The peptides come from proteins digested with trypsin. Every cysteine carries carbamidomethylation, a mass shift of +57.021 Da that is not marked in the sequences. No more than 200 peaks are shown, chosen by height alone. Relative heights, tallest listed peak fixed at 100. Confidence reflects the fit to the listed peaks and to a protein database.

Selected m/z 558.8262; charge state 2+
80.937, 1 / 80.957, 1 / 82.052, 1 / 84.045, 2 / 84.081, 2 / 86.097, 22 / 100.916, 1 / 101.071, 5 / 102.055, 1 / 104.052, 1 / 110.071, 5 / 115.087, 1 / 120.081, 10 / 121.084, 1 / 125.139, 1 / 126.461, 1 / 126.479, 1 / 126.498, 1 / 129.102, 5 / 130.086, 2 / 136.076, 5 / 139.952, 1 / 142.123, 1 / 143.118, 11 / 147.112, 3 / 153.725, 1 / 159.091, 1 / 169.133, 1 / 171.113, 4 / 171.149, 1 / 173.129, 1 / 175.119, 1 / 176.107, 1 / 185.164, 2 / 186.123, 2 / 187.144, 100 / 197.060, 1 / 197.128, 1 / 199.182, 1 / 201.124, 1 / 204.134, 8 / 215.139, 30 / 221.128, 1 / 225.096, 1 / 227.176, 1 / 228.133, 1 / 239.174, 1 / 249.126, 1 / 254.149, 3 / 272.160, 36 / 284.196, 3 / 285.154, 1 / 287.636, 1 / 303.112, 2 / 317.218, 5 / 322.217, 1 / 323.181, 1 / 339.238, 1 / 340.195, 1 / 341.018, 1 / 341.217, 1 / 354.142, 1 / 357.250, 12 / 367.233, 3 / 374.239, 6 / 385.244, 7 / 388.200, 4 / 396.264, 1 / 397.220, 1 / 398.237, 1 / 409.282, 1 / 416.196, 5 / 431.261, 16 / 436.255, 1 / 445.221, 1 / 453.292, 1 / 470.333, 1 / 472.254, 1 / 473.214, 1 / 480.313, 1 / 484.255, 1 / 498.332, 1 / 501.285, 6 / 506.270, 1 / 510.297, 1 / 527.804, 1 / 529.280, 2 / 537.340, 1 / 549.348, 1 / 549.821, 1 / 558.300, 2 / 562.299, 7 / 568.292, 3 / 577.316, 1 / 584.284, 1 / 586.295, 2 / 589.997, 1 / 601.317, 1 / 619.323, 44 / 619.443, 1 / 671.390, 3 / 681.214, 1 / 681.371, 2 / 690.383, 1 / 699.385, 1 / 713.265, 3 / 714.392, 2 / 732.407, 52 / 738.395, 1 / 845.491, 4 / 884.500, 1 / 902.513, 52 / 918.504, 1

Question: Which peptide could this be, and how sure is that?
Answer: TLGILGMGGIGK
Match probability: 0.99

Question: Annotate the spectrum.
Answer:
mz,ion
187.144,a2+
902.513,y10+
732.407,y8+
619.323,y7+
272.160,b3+
215.139,b2+
86.097,immonium L/I
431.261,y5+
357.250,a4+
143.118,int. LG-CO
204.134,y2+
385.244,b4+
562.299,y6+
374.239,y4+
129.102,y1-H2O+
317.218,y3+
845.491,y9+
171.113,int. LG
284.196,int. LGI
367.233,b4-H2O+
147.112,y1+
254.149,b3-H2O+
303.112,int. GMGG
84.081,immonium K-NH3
186.123,y2-H2O+
130.086,y1-NH3+
480.313,b5-H2O+
285.154,int. GGIG
197.128,b2-H2O+
549.821,p-H2O++
199.182,int. IL-CO
498.332,b5+
341.217,int. GILG
228.133,int. GGI
470.333,a5+
537.340,b6-H2O+
227.176,int. IL
104.052,immonium M

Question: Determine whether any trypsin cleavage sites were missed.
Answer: Zero missed sites.

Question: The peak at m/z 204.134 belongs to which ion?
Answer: At m/z 204.134 the ion is y2+, which denotes the last 2 residues (GK), charge 1+.

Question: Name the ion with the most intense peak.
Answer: That's a2+ at m/z 187.144, in other words the first 2 residues (TL), charge 1+, minus CO.